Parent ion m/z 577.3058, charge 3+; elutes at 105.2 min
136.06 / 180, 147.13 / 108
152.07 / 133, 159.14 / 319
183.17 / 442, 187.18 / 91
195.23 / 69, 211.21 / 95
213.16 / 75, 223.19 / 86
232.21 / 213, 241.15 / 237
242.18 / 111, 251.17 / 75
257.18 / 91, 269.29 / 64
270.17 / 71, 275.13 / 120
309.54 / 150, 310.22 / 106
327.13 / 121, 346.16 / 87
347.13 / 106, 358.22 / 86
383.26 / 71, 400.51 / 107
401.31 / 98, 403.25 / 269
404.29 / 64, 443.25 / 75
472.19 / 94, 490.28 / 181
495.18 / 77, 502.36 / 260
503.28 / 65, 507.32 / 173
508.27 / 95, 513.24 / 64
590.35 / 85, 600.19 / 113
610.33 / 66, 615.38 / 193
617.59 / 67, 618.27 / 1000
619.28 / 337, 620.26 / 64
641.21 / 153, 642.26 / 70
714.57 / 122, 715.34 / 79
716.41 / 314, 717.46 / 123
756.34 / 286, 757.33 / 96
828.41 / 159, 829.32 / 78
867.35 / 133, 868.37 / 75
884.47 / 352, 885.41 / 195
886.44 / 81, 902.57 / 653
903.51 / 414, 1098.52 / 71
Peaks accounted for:
mz,ion
147.13,y1 +K
275.13,y3 +GA
346.16,y4 +A
403.25,y5 +G
502.36,y6 +V
615.38,y7 +L
716.41,y8 +T
902.57,y9 +W
327.13,b2 +(ac)-HF
490.28,b3 +Y
618.27,b4 +Q
715.34,b5 +P
358.22,b5^2
828.41,b6 +I
257.18,y3-H2O
472.19,b3-H2O
600.19,b4-H2O
1098.52,b8-NH3
152.07,a1
136.06,immonium Y
159.14,immonium W
404.29,y5 isotope
503.28,y6 isotope
619.28,b4 isotope
717.46,y8 isotope
829.32,b6 isotope
903.51,y9 isotope
Suggested sequence: (ac)-HFYQPIWTLVGAGAK - 85%
Formula: C84H120N20O20; Precursor mass error: -1.9 ppm; Bond coverage: 12 of 14; Neutral mass: 1728.896 Da

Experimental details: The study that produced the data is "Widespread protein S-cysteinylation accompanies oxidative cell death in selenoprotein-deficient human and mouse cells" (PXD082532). Species listed for the study: Homo sapiens and Mus musculus. In situ TCA precipitation, lysis with NEM thiol blocking, acetone re-precipitation, in-gel trypsin digestion; C18 nanoLC 130-min gradient, Orbitrap Fusion Lumos with FAIMS (-40/-55/-70 V), DDA with HCD and ion-trap MS2. Digestion of the proteins employed trypsin. Mass spectrometer Orbitrap Fusion Lumos, fragmentation HCD. Fragment m/z values are accurate only to about 0.5.